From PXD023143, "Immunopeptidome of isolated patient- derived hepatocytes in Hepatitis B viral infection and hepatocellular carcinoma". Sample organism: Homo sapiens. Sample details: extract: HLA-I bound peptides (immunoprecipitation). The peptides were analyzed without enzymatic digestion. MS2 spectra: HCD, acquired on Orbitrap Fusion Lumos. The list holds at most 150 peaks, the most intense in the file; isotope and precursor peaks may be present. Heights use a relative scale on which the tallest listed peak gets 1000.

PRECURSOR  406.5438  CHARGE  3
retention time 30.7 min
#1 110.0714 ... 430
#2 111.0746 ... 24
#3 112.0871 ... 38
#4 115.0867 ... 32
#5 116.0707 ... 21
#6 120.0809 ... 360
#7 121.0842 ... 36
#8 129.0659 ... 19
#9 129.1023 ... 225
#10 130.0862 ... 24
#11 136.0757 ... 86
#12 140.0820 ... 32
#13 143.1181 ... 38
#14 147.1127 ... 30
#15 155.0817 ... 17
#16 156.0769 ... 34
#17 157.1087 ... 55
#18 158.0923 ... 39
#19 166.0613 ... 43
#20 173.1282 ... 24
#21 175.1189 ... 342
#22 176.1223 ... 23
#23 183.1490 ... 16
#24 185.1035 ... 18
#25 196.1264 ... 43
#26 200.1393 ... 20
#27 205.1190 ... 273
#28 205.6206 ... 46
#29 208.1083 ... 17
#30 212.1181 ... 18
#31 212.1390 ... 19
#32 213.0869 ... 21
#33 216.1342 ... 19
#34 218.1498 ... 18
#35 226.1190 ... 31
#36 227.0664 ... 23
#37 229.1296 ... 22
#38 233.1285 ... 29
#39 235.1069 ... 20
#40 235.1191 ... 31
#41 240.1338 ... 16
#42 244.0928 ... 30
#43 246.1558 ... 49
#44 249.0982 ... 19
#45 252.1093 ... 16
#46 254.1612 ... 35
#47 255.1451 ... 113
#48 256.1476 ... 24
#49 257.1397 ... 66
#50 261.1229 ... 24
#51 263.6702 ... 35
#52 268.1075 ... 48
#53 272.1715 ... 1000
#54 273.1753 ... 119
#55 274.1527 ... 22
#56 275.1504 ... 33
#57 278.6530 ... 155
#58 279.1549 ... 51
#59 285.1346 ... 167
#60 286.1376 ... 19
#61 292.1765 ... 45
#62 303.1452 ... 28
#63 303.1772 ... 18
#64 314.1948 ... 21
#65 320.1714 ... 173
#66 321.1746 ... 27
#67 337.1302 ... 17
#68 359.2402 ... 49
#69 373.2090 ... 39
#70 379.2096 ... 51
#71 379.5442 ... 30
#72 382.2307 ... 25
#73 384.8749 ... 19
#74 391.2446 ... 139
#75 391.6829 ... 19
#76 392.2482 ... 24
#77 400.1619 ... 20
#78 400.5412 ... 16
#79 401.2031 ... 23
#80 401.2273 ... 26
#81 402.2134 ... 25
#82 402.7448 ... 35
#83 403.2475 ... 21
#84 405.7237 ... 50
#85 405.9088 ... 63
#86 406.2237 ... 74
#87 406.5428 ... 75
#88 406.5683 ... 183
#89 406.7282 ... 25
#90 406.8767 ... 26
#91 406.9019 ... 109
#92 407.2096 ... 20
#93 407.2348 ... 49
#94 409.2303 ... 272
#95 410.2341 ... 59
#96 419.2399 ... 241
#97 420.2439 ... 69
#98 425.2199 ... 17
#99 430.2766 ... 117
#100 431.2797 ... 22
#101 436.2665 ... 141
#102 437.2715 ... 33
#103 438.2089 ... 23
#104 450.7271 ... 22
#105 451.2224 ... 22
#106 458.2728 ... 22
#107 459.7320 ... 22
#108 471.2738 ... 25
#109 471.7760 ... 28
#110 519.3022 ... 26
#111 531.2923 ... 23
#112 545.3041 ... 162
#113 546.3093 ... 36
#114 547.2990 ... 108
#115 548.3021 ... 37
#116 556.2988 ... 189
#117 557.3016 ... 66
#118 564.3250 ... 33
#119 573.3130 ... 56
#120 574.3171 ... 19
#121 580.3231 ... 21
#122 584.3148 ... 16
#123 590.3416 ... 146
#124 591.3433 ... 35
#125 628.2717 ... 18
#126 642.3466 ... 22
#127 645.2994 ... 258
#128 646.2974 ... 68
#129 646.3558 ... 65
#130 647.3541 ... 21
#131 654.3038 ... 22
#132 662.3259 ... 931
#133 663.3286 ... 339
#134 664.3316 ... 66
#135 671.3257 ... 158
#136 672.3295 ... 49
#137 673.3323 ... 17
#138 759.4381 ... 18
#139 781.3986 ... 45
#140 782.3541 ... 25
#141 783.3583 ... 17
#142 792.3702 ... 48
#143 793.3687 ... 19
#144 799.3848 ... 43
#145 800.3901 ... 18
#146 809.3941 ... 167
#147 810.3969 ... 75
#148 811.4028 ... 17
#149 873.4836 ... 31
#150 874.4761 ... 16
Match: RYVQDFHPR (prob. 99%)
Calculated monoisotopic mass: 1216.6101 Da
Precursor mass error: -0.5 ppm
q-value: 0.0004
Source protein: Protein SCO2 homolog, mitochondrial (SCO2, O43819)
Protein positions: 179-187
Taxon: Homo sapiens
Precursor neutral mass: 1216.610 Da
Peak annotations:
- y2, 272.1715
- b5, 662.3259
- imm H, 110.0714
- imm F, 120.0809
- y1, 175.1189
- b5 M+1, 663.3286
- y3++, 205.1190
- y3, 409.2303
- b5-NH3, 645.2994
- b3, 419.2399
- y4, 556.2988
- b2, 320.1714
- int FH, 285.1346
- b6, 809.3941
- y5, 671.3257
- y4++, 278.6530
- a3, 391.2446
- y2 M+1, 273.1753
- y2-NH3, 255.1451
- b4, 547.2990
- imm Y, 136.0757
- precursor+++, 406.5428
- b6 M+1, 810.3969
- b3 M+1, 420.2439
- b5-NH3 M+1, 646.2974
- y4 M+1, 557.3016
- int FH-CO, 257.1397
- b5 M+2, 664.3316
- y3 M+1, 410.2341
- y1-H2O, 157.1087
- y4++ M+1, 279.1549
- y5 M+1, 672.3295
- b6-NH3, 792.3702
- y3++ M+1, 205.6206
- a6, 781.3986
- a2, 292.1765
- y6, 799.3848
- y1-NH3, 158.0923
- imm R-NH3, 112.0871
- b4 M+1, 548.3021
- imm F M+1, 121.0842
- y2-H2O, 254.1612
- int HP, 235.1191
- int QD, 244.0928
- b2-NH3, 303.1452
- b2 M+1, 321.1746
- b3-H2O, 401.2273
- precursor+++ M+1, 406.8767
- a4, 519.3022
- b3-NH3, 402.2134
- y6-NH3, 782.3541
- y2-NH3 M+1, 256.1476
- a3 M+1, 392.2482
- imm H M+1, 111.0746
- y1 M+1, 176.1223
- b4++, 274.1527
- y5-NH3, 654.3038
- precursor+++ M+2, 407.2096
- int DFH, 400.1619
- b6-NH3 M+1, 793.3687
- int FH M+1, 286.1376
- y6-NH3++, 391.6829
- y6 M+1, 800.3901
- y5 M+2, 673.3323
- y6-NH3 M+1, 783.3583
- b6 M+2, 811.4028
- precursor-H2O+++, 400.5412
Probable co-eluting peptide: KSKNLTDAIAR [z=3] - b2 216.1342, y2 246.1558, y3 359.2402, y4 430.2766, b4 458.2728, y5 545.3041, y6 646.3558, y7 759.4381, y8 873.4836